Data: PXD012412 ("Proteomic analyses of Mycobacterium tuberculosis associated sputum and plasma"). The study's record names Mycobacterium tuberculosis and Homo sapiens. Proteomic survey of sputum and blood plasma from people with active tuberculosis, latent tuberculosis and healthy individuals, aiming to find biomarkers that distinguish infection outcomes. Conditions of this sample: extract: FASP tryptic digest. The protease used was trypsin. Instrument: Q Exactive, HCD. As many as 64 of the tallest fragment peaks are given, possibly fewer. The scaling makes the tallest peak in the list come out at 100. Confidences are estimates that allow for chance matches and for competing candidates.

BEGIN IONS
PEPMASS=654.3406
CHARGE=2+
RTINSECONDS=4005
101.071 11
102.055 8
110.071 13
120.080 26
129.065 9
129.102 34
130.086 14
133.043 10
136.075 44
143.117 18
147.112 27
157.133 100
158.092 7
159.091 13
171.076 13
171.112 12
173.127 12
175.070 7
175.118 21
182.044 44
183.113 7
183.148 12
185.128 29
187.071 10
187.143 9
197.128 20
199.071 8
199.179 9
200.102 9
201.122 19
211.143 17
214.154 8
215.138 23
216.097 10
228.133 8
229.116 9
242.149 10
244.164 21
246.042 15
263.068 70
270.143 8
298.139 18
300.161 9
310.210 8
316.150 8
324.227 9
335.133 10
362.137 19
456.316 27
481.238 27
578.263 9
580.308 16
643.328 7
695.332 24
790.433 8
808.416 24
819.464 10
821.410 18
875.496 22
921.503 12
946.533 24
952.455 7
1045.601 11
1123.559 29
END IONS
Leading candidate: DM[+15.9949]VAGFNTPLVK
Confidence: leaning
Assigned peaks: immonium F (120.08); y1-H2O (129.10); y1-NH3 (130.09); y1 (147.11); b2-CH4SO (199.07); int(VAG) (228.13); b2 (263.07); b3-CH4SO (298.14); int(PLV) (310.21); b3 (362.14); y4 (456.32); y8 (875.50); y9 (946.53); y10 (1045.60)